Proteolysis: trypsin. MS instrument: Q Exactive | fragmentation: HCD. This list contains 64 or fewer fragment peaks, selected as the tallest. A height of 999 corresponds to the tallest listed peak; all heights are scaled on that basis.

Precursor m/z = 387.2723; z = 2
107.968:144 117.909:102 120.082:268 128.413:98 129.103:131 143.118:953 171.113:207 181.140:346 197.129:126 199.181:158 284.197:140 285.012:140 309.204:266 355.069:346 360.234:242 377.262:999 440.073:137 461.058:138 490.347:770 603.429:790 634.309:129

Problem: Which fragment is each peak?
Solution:
  181.140 y1 +R(+6)
  377.262 y3 +PV
  490.347 y4 +L
  603.429 y5 +I
  171.113 b2 +GL
  284.197 b3 +I
  360.234 y3-NH3
  143.118 a2
  197.129 PV internal

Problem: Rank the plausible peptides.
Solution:
#1 GLILPVR(+6): 98%

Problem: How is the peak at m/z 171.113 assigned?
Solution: Identity of m/z 171.113: b2 - the first 2 residues (GL), charge 1+.

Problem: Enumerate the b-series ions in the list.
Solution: b2 and b3.

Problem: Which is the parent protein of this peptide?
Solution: Testis-expressed protein 10 (TEX10, Q9NXF1), residues 514 to 520.